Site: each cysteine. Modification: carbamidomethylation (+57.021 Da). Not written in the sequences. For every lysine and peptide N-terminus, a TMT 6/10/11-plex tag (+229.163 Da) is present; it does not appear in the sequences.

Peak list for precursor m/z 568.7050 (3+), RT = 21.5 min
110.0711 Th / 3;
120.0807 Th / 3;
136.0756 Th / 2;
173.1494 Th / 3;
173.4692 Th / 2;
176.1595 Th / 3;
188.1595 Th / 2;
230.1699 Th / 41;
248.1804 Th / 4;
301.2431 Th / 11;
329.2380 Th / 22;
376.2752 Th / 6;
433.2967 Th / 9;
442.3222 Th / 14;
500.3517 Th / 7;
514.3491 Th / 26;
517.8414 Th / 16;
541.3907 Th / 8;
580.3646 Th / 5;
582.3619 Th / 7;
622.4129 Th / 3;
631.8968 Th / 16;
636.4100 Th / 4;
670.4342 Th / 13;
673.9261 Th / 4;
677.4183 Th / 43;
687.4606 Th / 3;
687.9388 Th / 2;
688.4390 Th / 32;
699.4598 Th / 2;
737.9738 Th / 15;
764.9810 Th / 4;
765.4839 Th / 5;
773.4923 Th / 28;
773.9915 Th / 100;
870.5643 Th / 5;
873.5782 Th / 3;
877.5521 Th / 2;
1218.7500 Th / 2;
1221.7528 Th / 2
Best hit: VIVEKPFGK
Est. probability: 99%
Modified residues: only the fixed ones
Formula: C73[13C]12H141N14[15N]3O18
Precursor mass error: -1.3 ppm
Matched intensity: 58%
Backbone bonds with an ion: 8 of 8
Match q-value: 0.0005
Measured neutral mass: 1703.093 Da
Peak labels: immonium F = 120.0807; intact tag = 230.1699; a1 = 301.2431; b1 = 329.2380; y1 = 376.2752; y2 = 433.2967; b2 = 442.3222; b5(2+) = 514.3491; y5(2+) = 517.8414; b3 = 541.3907; y3 = 580.3646; y6(2+) = 582.3619; y7(2+) = 631.8968; b7(2+) = 636.4100; b4 = 670.4342; y4 = 677.4183; y8(2+) = 688.4390; int. IVEK = 699.4598

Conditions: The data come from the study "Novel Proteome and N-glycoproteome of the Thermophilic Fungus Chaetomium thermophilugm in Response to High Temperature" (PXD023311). Organism of origin: Thermochaetoides thermophila. Recorded for this sample: strain: CGMCC 3.17990; material: mycelium; medium: CCM medium; time: 3 days growth; temperature: 30, 50 and 55 °C mixed in one TMT set; fraction: 5. Digestion protease: trypsin. MS/MS on Q Exactive Plus, fragmentation by HCD.